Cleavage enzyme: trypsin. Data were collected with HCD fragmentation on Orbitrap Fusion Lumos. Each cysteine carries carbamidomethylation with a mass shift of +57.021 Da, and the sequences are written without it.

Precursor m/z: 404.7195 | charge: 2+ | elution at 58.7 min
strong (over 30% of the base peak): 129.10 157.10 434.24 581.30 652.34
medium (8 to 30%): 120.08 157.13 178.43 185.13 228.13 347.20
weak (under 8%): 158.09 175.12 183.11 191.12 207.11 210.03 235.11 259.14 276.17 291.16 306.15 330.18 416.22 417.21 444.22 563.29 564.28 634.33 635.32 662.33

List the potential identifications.
1. [Carbamyl]-IAFSATR | 0.85

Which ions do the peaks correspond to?
imm(F) at 120.08, a1 at 129.10, b1 at 157.10, y1-NH3 at 158.09, y1 at 175.12, FS-CO internal at 207.11, b2 at 228.13, FS internal at 235.11, y2-NH3 at 259.14, y2 at 276.17, y5 2+ at 291.16, AFS internal at 306.15, y3-NH3 at 330.18, y3 at 347.20, y4-H2O at 416.22, y4-NH3 at 417.21, y4 at 434.24, b4-H2O at 444.22, y5-H2O at 563.29, y5-NH3 at 564.28, y5 at 581.30, y6-NH3 at 635.32, y6 at 652.34